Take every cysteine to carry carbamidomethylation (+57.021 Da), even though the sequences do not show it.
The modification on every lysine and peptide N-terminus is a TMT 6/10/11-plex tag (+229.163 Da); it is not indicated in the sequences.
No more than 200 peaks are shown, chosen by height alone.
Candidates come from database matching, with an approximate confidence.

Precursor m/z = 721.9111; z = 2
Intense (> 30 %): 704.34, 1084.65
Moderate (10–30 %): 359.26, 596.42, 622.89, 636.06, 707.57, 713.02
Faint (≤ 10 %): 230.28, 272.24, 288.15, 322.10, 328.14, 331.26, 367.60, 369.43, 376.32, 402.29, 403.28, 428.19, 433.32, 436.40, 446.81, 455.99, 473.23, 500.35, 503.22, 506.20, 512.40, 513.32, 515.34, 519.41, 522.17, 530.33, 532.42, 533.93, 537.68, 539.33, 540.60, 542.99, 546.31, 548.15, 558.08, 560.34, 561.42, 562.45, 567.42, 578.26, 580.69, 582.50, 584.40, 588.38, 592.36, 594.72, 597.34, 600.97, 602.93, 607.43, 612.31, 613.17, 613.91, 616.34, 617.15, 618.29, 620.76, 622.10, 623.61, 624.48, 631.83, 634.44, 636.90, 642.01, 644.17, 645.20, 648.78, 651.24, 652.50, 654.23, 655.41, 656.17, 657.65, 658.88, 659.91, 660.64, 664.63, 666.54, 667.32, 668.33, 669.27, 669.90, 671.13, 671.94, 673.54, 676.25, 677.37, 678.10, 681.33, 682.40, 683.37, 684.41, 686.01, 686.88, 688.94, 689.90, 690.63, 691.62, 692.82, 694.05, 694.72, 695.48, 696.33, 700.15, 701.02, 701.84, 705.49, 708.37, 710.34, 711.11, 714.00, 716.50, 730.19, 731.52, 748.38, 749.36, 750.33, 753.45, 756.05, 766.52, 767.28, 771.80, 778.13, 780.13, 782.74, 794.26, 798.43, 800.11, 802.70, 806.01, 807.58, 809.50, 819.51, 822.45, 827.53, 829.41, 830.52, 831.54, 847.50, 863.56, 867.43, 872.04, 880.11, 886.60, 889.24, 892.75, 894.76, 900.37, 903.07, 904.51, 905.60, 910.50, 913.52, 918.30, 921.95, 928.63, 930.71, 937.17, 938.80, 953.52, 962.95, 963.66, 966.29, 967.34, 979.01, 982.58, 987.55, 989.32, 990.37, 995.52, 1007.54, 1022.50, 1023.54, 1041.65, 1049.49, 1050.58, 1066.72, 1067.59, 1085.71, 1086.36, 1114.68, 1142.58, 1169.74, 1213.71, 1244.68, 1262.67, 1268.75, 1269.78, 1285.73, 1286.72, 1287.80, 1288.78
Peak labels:
987.55: y9
1084.65: y10
542.99: y10++
359.26: b1
612.31: b4
1041.65: b8
1169.74: b9
1268.75: b10
913.52: y8-NH3
1067.59: y10-NH3
331.26: a1
713.02: precursor-H2O++
1085.71: y10 isotope
1269.78: b10 isotope
Interpretation: EPGVNTTLQVR - 98%
Mods: only the fixed ones
Molecular formula: C59[13C]4H108N17[15N]O20
Theoretical neutral mass: 1441.8092 Da
Mass error: -1.1 ppm
Explained intensity: 19%
Backbone bonds with an ion: 6 of 10
Protein: Calcium uptake protein 2, mitochondrial (Micu2, Q8CD10)
Residues: 224-234
Species: Mus musculus
Measured neutral mass: 1441.808 Da

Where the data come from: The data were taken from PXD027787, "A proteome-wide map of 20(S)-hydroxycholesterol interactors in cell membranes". Sample organism: Mus musculus. Conditions of this sample: strain: NIH3T3; material: cell lysate; extract: biotinylated 20(S)-hydroxycholesterol probe pulldown; method: TMT6plex labelling, real-time search. Enzymatic digestion was performed using trypsin. Fragmentation was carried out by CID. Fragments were measured at unit resolution, so match them within 0.5 m/z.